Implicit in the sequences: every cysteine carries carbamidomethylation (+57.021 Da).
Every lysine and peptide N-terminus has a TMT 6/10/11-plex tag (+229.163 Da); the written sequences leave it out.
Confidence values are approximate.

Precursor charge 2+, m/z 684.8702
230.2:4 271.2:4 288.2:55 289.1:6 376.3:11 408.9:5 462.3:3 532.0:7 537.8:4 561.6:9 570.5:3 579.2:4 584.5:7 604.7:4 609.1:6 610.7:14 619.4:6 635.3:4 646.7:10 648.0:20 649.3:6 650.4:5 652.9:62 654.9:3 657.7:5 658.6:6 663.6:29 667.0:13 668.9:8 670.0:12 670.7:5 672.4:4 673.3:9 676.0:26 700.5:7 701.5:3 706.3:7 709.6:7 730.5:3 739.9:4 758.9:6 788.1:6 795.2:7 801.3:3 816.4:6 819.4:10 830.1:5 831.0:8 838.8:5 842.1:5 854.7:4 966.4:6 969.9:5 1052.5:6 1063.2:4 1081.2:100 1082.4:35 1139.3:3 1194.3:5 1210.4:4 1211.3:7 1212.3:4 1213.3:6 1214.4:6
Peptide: SSGASSIFDLR, 0.99
Elemental formula: C56[13C]4H98N15[15N]O20 | Theoretical neutral mass: 1367.7248 Da | Precursor mass error: +0.8 ppm | Backbone bonds with an ion: 6 of 10 | Neutral mass: 1367.726 Da | Residues the ladder does not order: S2-S5, L10-R11
Fragment ions:
  271.2 y2-NH3
  288.2 y2
  619.4 b5
  676.0 p-H2O²⁺
  706.3 b6
  801.3 b7-H2O
  819.4 b7
  966.4 b8
  1052.5 y10
  1081.2 b9

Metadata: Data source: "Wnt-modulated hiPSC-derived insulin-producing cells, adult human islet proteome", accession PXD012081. The material is from Homo sapiens. Peptides were produced with trypsin as the protease. MS/MS on Orbitrap Fusion, fragmentation by CID. MS2 resolution: low (0.5 m/z tolerance).